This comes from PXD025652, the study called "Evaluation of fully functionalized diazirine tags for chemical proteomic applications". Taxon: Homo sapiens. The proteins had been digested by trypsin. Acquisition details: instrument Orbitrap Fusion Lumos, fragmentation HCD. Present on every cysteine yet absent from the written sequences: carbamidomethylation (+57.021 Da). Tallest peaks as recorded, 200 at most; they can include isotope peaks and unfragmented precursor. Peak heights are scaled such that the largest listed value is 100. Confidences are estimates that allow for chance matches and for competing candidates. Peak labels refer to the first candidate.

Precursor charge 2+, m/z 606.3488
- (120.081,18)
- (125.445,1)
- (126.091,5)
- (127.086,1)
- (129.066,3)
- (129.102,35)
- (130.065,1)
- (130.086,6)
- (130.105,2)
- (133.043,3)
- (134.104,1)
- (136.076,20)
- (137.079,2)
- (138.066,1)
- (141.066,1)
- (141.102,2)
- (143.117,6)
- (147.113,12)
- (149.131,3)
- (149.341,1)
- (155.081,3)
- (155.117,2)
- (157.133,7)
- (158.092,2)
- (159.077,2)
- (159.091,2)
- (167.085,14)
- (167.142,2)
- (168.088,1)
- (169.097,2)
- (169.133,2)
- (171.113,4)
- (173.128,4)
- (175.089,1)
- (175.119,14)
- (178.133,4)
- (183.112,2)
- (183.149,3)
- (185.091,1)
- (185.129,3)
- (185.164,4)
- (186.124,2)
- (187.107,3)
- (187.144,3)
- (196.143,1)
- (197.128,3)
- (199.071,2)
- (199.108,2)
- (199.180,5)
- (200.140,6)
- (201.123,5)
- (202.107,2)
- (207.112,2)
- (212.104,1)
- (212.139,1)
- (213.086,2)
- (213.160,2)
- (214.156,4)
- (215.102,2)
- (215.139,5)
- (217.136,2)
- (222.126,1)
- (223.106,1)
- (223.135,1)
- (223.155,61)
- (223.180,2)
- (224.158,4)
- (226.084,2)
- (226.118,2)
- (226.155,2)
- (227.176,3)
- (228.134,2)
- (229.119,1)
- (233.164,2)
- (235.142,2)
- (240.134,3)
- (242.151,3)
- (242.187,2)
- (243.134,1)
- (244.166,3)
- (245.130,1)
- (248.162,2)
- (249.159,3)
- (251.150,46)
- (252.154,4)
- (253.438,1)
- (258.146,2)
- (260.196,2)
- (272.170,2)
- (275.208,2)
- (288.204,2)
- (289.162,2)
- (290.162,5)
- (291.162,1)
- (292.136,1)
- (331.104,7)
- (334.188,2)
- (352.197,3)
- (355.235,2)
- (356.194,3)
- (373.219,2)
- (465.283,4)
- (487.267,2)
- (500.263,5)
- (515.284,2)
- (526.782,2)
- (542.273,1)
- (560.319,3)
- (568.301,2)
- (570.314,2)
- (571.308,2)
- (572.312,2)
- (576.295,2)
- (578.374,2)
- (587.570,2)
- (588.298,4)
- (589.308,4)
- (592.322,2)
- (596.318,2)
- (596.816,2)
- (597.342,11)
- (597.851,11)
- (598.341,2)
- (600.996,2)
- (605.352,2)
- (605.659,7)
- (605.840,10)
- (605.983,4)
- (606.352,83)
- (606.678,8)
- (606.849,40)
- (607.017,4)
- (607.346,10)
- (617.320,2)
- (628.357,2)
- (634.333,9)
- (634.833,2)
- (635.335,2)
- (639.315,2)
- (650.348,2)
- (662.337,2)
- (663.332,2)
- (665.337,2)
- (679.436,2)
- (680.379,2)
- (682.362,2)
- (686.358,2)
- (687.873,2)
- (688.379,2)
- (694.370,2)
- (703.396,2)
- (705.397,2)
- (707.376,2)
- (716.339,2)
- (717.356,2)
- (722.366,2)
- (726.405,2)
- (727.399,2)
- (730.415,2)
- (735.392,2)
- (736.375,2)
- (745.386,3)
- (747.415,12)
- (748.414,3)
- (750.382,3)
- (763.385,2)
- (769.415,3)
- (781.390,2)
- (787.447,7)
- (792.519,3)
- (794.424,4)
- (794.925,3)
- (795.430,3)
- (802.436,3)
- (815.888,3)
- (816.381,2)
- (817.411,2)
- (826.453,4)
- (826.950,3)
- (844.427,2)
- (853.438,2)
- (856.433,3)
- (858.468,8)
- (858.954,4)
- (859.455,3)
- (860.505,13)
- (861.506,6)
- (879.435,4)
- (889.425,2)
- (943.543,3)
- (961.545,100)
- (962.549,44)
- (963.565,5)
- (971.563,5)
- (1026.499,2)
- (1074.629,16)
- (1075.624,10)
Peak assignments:
- y1 +R, 175.119
- y3 +PT, 373.219
- y4 +N, 487.267
- y5 +F, 634.333
- y6 +I, 747.415
- y7 +L, 860.505
- y8 +T, 961.545
- y9 +I, 1074.629
- b2 +HI, 251.150
- b3 +T, 352.197
- b4 +L, 465.283
- b5 +I, 578.374
- y1-NH3, 158.092
- y3-NH3, 356.194
- y8-H2O, 943.543
- b3-H2O, 334.188
- a2, 223.155
- parent-H2O++, 597.342
- parent++, 606.352
- int PT-CO, 171.113
- int IT-CO, 187.144
- int IT-H2O, 197.128
- int PT, 199.108
- int LI-CO, 199.180
- int NP, 212.104
- int IT, 215.139
- int LI, 227.176
- imm F, 120.081
- a2 13C, 224.158
- b2 13C, 252.154
- parent++ 13C, 606.849
- parent++ 13C2, 607.346
- y5 13C, 635.335
- y6 13C, 748.414
- y7 13C, 861.506
- y8 13C, 962.549
- y9 13C, 1075.624
Sequence: HITLIFNPTR 0.99
Molecular formula: C56H90N16O14
Precursor mass error: +0.7 ppm
Cleavages seen: 8 of 9